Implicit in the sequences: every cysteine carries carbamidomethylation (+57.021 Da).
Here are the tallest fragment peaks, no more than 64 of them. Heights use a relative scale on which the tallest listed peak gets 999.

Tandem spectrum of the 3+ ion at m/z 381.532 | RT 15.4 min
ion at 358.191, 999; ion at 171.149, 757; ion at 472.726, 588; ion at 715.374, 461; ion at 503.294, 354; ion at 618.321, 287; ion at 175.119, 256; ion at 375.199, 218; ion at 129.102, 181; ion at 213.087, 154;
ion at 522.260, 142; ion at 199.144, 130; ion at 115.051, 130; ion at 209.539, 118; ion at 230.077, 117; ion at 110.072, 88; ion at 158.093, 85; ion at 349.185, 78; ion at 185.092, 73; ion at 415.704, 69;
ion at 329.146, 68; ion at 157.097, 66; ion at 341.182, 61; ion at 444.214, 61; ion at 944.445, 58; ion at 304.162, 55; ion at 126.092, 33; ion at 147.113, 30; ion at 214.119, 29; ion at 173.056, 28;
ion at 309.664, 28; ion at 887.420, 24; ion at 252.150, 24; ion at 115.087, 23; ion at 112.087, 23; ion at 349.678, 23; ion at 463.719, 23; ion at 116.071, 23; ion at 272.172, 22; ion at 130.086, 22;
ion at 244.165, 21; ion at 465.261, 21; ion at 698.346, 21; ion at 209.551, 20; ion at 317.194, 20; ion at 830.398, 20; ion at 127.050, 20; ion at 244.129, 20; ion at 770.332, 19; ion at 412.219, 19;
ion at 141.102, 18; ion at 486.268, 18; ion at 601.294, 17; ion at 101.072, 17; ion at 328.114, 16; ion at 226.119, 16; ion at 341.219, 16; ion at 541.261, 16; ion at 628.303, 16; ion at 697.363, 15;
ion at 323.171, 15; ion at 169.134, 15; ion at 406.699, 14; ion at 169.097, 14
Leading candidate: VVGGDPDKAER 0.99
PTMs: none | Molecular formula: C47H79N15O18 | Monoisotopic mass: 1141.5728 Da | Explained intensity: 91% | Cleavages seen: 10 of 10 | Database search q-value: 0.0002 | Stretches of unproven order: none
Explained peaks: 112.087 -> imm(R-17), 115.051 -> GG internal, 129.102 -> VG-28 internal, 157.097 -> VG internal, 158.093 -> y1-17, 171.149 -> a2, 173.056 -> GD internal, 175.119 -> y1, 185.092 -> DP-28 internal, 199.144 -> b2, 213.087 -> DP internal, 214.119 -> VGG internal, 230.077 -> GGD internal, 244.129 -> DK internal, 252.150 -> y4^2+, 304.162 -> y2, 309.664 -> y5^2+, 328.114 -> DPD internal, 329.146 -> VGGD internal, 341.182 -> PDK internal, 349.185 -> y6-18^2+, 349.678 -> y6-17^2+, 358.191 -> y6^2+, 375.199 -> y3, 406.699 -> y7-18^2+, 412.219 -> PDKA internal, 415.704 -> y7^2+, 444.214 -> y8^2+, 463.719 -> y9-18^2+, 472.726 -> y9^2+, 486.268 -> y4-17, 503.294 -> y4, 522.260 -> y10^2+, 541.261 -> PDKAE internal, 601.294 -> y5-17, 618.321 -> y5, 697.363 -> y6-18, 698.346 -> y6-17, 715.374 -> y6, 830.398 -> y7, 887.420 -> y8, 944.445 -> y9

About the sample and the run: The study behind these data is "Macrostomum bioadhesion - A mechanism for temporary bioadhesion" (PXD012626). organism=Macrostomum lignano. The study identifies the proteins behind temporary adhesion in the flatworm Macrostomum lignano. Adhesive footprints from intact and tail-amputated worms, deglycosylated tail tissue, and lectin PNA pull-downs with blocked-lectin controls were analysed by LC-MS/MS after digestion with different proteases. Experimental condition: strain: DV1; material: tail tissue; extract: deglycosylated. enzyme=trypsin. Instrument: Q Exactive; fragmentation: HCD.